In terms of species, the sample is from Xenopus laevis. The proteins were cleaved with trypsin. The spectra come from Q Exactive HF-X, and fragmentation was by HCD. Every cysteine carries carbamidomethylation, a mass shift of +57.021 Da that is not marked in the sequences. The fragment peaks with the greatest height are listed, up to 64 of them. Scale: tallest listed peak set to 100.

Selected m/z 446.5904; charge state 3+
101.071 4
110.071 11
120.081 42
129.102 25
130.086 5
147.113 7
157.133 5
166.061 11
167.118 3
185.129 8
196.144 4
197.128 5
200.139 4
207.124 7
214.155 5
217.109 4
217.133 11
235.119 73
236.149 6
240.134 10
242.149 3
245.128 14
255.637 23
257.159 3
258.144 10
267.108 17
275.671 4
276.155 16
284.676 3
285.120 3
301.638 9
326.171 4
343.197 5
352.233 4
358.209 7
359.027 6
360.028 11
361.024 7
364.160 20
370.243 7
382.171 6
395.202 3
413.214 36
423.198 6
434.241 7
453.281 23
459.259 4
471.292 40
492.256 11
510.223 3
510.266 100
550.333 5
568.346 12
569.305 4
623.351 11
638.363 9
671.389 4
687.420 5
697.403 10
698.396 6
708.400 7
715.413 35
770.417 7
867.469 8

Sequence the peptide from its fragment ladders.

The 3+ precursor ion, m/z 446.5904, has neutral mass 1336.749 Da.

Here is the y series, read from the C-terminus and starting from water plus a proton (19.018):
y1 147.113: +128.095 = K
y2 276.155: +129.042 = E
y3 413.214: +137.059 = H
y4 510.266: +97.052 = P
y5 623.351: +113.085 = L/I
y6 770.417: +147.066 = F
y7 867.469: +97.052 = P
Difference between MH+ and the last y ion: 470.29 = an unresolved gap

Starting from a proton (1.007), the b series reads from the N-terminus:
b2 257.159: +256.152 = possibly K + Q
b3 370.243: +113.084 = L/I
b4 471.292: +101.049 = T
b5 568.346: +97.054 = P
b6 715.413: +147.067 = F

Partial sequence: [256.152 Da]LTPFLPHEK. Any L could be I.

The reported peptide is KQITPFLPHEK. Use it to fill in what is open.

256.152: KQ, 256.154 by calculation
Total: 1336.750 Da calculated, 1336.749 Da from the precursor.

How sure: confident, 99%
Fragment ions: 510.27 = y4; 235.12 = internal PH; 120.08 = b2-H2O++; 471.29 = b4; 413.21 = y3; 715.41 = b6; 129.10 = y1-H2O; 453.28 = b4-H2O; 255.64 = y4++; 364.16 = internal PHE; 267.11 = internal HE; 276.16 = y2; 245.13 = internal PF; 568.35 = b5; 492.26 = y4-H2O; 623.35 = y5; 217.13 = internal PF-CO; 110.07 = imm(H); 697.40 = b6-H2O; 258.14 = y2-H2O; 240.13 = b2-NH3; 867.47 = y7; 358.21 = b6++; 370.24 = b3; 434.24 = y7++; 770.42 = y6; 207.12 = internal PH-CO; 147.11 = y1; 236.15 = b4++; 550.33 = b5-H2O; 130.09 = y1-NH3; 214.16 = internal QI-CO; 343.20 = internal QIT; 687.42 = a6; 459.26 = internal ITPF; 275.67 = b5-H2O++; 352.23 = b3-H2O; 101.07 = imm(Q); 284.68 = b5++; 242.15 = internal QI; 395.20 = y3-H2O; 257.16 = b2